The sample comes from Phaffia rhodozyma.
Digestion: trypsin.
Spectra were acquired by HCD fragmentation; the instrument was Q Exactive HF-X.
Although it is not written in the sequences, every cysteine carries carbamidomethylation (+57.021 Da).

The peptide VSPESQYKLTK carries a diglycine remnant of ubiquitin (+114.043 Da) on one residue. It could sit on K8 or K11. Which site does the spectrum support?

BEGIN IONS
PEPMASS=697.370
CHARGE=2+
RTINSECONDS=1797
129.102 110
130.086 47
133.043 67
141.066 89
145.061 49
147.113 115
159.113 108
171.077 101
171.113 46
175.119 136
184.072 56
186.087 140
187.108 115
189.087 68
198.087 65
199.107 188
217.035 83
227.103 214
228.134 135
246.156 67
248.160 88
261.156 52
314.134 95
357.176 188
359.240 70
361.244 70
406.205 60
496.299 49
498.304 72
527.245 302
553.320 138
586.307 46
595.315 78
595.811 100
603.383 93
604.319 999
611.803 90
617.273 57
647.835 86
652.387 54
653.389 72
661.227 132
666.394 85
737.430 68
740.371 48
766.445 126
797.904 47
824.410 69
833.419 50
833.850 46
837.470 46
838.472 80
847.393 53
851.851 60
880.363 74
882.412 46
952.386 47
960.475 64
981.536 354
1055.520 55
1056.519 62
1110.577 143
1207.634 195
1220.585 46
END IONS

The observation of y1 at 147.113, y2 at 248.160 and y3 at 361.244 is consistent with K8 and inconsistent with K11. VSPESQYK(gg)LTK, with K8 as the site.

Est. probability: 99%
Fragment annotation: y9++ 604.32; y7 981.54; y9 1207.63; y8 1110.58; y5 766.45; b2 187.11; y1 147.11; y1-H2O 129.10; a2 159.11; y9-NH3++ 595.81; int SPE 314.13; y4 603.38; y2 248.16; y10++ 647.84; y9-H2O++ 595.32; y3 361.24; int PESQYK(gg) 847.39; y1-NH3 130.09